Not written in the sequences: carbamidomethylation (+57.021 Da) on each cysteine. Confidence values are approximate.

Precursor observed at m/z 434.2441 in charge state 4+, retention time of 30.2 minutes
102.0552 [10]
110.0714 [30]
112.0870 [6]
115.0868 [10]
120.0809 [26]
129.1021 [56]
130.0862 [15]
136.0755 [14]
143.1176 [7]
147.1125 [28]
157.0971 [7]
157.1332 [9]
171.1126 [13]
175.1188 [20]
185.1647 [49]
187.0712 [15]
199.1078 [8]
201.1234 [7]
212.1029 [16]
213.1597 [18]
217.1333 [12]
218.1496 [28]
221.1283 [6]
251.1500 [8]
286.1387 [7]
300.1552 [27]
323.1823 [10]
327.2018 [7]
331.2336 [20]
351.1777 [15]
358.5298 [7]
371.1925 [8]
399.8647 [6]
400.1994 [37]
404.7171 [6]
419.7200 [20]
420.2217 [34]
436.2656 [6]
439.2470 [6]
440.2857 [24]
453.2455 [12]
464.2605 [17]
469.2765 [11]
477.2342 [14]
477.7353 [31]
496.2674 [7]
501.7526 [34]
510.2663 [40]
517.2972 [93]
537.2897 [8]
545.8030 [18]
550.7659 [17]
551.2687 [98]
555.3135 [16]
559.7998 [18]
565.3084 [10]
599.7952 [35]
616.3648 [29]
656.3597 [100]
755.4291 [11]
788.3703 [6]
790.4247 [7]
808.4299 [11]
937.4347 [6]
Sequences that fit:
1. GGVHLTKDPNVVGQ[+0.9840]LAK | 98%
Chemical formula: C76H128N22O24; Monoisotopic mass: 1732.9472 Da; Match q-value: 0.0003; Source protein: Succinate--CoA ligase [GDP-forming] subunit beta, mitochondrial (SUCLG2, Q96I99); Protein positions: 102-118; Neutral mass: 1732.947 Da
Marked peaks:
imm(H)	110.07
y1-H2O	129.10
y1-NH3	130.09
y1	147.11
y2-NH3	201.12
y2	218.15
int VGQ[+0.9840]	286.14
int GQ[+0.9840]L	300.16
a4	323.18
y3	331.23
b4	351.18
int GQ[+0.9840]LA	371.19
b8 2+	404.72
a5	436.27
b9 2+	453.25
b5	464.26
b10-NH3 2+	501.75
b10 2+	510.27
y5	517.30
b11 2+	559.80
b6	565.31
y6	616.36
b8-H2O	790.42
b8	808.43

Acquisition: This sample is of Homo sapiens origin. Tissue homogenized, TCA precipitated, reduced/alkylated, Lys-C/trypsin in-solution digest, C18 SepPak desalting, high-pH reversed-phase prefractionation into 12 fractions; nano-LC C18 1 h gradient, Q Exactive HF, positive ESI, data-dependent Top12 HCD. Experimental condition: material: right atrium biopsy; clinical group: mitral valve regurgitation; fraction: 10. Proteolysis: trypsin. Fragmentation used: HCD.